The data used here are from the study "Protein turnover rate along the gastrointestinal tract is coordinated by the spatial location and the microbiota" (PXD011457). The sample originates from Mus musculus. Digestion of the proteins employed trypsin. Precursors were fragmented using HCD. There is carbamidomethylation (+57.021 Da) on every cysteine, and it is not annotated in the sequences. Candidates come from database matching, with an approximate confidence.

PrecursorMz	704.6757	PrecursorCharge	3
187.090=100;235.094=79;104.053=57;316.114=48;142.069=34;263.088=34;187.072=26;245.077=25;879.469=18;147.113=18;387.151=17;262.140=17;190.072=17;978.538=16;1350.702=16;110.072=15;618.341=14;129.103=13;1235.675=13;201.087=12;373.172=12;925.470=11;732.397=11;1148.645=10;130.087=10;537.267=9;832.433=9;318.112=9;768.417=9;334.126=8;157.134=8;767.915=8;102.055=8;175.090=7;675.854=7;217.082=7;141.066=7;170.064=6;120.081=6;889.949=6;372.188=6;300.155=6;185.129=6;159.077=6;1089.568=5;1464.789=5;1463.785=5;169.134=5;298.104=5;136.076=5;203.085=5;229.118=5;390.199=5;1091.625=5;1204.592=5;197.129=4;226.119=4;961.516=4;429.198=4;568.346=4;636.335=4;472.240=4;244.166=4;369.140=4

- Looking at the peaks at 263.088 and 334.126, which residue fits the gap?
  A difference of 71.038 is observed; it matches alanine (A), residue mass 71.037.

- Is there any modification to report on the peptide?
  No, nothing to report.

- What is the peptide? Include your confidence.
  MMADEALDSGLVSRVFQDK [confident, 99%]

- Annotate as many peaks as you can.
  102.055 -> immonium E, 104.053 -> immonium M, 120.081 -> immonium F, 129.103 -> y1-H2O, 130.087 -> y1-NH3, 147.113 -> y1, 157.134 -> internal AL-CO, 159.077 -> internal AD-CO, 175.090 -> internal MA-CO, 185.129 -> internal AL, 187.072 -> internal AD, 187.090 -> y3-NH3^2, 201.087 -> internal EA, 203.085 -> internal MA, 229.118 -> internal LD, 235.094 -> a2, 245.077 -> b2-H2O, 262.140 -> y2, 263.088 -> b2, 300.155 -> internal ALD, 316.114 -> b3-H2O, 318.112 -> internal MAD, 334.126 -> b3, 372.188 -> y3-H2O, 373.172 -> y3-NH3, 387.151 -> internal ADEA, 390.199 -> y3, 429.198 -> internal DEAL, 537.267 -> y4, 618.341 -> y11^2, 636.335 -> y5, 675.854 -> y12^2, 732.397 -> y13^2, 767.915 -> y14^2, 768.417 -> y14^2+i, 832.433 -> y15^2, 879.469 -> y7, 889.949 -> y16^2, 925.470 -> y17^2, 961.516 -> y8-NH3, 978.538 -> y8, 1091.625 -> y9, 1148.645 -> y10, 1235.675 -> y11, 1350.702 -> y12, 1463.785 -> y13, 1464.789 -> y13+i

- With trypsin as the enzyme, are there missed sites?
  missed=1; after R14.